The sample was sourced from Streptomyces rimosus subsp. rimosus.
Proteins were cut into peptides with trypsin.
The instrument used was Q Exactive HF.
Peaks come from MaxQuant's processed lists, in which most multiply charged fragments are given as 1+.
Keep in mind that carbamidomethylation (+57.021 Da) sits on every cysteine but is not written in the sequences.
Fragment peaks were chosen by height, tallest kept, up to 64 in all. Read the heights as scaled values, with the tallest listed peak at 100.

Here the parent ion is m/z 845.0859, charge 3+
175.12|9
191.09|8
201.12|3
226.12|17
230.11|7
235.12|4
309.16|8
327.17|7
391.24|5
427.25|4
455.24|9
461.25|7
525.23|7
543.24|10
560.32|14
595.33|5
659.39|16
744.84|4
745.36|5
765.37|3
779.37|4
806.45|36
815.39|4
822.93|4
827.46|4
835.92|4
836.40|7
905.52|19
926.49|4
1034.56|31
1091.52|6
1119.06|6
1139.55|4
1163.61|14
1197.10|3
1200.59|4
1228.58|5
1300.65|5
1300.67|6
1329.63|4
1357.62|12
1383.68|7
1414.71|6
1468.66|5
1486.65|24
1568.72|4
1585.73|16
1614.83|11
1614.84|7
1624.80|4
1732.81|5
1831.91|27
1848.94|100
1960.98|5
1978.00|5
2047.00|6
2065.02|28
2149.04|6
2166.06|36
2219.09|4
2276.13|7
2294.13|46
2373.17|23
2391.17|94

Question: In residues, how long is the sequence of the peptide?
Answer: The peptide is 24 residues long.

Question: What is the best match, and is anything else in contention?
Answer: AAPGATSEPHSLNHEEVFVVQTGR
Est. probability: 99%

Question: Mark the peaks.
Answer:
175.12 y1
461.25 y4
560.32 y5
659.39 y6
806.45 y7
905.52 y8
1034.56 y9
1163.61 y10
1300.67 y11
1414.71 y12
1614.83 y14
1848.94 y16
2065.02 y18
2166.06 y19
1119.06 y20(2+)
2294.13 y21
2391.17 y22
1831.91 y16-17
2047.00 y18-18
2149.04 y19-17
2219.09 y20-18
2276.13 y21-18
2373.17 y22-18
201.12 int(SL)
226.12 int(APG)
230.11 int(QT)
235.12 int(PH)
327.17 int(PGAT)
543.24 int(PGATSE)